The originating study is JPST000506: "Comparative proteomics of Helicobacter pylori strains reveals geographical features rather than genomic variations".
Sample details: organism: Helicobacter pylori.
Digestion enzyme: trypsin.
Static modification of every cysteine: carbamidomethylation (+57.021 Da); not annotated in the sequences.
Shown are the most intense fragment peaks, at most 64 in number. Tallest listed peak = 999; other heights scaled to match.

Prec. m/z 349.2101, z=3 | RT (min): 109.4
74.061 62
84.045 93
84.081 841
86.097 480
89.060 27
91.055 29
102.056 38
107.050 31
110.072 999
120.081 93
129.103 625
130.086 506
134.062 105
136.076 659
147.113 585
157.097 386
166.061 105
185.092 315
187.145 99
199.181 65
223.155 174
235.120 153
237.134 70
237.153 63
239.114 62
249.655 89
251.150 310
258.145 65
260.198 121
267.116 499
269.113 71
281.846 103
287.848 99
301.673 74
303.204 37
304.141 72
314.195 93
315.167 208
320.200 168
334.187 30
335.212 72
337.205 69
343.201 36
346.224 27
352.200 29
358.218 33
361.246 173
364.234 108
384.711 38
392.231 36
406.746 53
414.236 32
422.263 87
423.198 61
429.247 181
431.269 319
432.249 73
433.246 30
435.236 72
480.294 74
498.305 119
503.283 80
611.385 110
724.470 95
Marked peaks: y1(2+) (74.061) | imm(K-NH3) (84.081) | imm(L/I) (86.097) | imm(H) (110.072) | y1-H2O (129.103) | y1-NH3 (130.086) | y1 (147.113) | a2 (157.097) | b2 (185.092) | internal-HL-CO (223.155) | internal-PH (235.120) | internal-HT (239.114) | y4(2+) (249.655) | internal-HL (251.150) | y2 (260.198) | y7(3+) (287.848) | b3-H2O (304.141) | y8(3+) (320.200) | b6-H2O(2+) (334.187) | internal-IHT (352.200) | y3 (361.246) | internal-HLI (364.234) | b7-H2O(2+) (384.711) | y7-H2O(2+) (422.263) | y7(2+) (431.269) | b4 (435.236) | y4-H2O (480.294) | y4 (498.305) | y5 (611.385) | y6 (724.470)
Potential peptides:
#1 SPHLIHTLK | high, 99%
Modifications: none | Molecular formula: C48H80N14O12 | Calculated monoisotopic mass: 1044.6080 Da | Mass error: +0.4 ppm | Explained intensity: 68% | Bonds covered: 8 of 8 | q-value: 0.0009 | Observed mass: 1044.608 Da | Residues the ladder does not order: none